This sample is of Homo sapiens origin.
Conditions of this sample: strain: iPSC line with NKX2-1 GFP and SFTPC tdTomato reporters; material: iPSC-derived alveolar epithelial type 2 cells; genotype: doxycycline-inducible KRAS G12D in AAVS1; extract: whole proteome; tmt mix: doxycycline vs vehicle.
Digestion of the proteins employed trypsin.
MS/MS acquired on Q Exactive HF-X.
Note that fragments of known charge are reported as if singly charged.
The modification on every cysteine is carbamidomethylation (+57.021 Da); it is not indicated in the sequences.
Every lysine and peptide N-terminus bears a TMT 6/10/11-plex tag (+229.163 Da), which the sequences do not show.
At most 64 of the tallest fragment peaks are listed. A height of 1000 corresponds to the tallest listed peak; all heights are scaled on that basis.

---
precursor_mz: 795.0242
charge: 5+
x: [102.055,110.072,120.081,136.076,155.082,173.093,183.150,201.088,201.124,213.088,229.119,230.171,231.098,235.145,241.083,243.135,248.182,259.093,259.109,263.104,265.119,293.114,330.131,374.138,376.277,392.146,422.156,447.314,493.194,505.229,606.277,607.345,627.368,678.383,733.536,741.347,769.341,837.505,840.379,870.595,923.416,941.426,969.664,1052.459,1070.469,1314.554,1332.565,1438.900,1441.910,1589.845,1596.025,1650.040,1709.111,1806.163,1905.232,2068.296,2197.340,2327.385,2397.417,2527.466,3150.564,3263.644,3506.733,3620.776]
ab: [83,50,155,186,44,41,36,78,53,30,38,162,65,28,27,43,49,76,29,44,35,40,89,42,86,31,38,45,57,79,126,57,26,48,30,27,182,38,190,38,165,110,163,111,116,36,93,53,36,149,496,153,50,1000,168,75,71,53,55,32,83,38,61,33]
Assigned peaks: 1806.163 = y10 | 1596.025 = y8 | 840.379 = b5 | 136.076 = immonium Y | 769.341 = b4 | 1905.232 = y11 | 923.416 = b6-H2O | 969.664 = y4 | 230.171 = whole tag | 120.081 = immonium F | 606.277 = b3 | 1070.469 = b7 | 1052.459 = b7-H2O | 941.426 = b6 | 1332.565 = b9 | 330.131 = internal-EAE | 376.277 = y1 | 102.055 = immonium E | 505.229 = b2 | 201.088 = internal-EA | 259.093 = internal-EE | 2068.296 = y12 | 2197.340 = y13 | 231.098 = internal-TE | 493.194 = internal-TEFD | 2397.417 = y15 | 201.124 = internal-DL-CO | 110.072 = immonium H | 1709.111 = y9 | 155.082 = internal-AT-H2O | 263.104 = internal-FD | 243.135 = internal-LE | 374.138 = internal-EFD-H2O | 173.093 = internal-AT | 293.114 = internal-EY | 870.595 = y3 | 229.119 = internal-DL | 837.505 = internal-PLPKGD | 422.156 = internal-EEY | 1314.554 = b9-H2O | 265.119 = internal-TY | 392.146 = internal-EFD | 733.536 = y2 | 213.088 = internal-TE-H2O | 741.347 = a4 | 241.083 = internal-EE-H2O | 627.368 = internal-PKGD
Call: CDTYATEFDLEAEEYVPLPKGDVHKK (confidence 0.99)
Modified residues: only the fixed ones; Chemical formula: C168[13C]16H284N36[15N]4O54S; Theoretical neutral mass: 3970.0845 Da; Cleavages seen: 18 of 25; Neutral mass: 3970.085 Da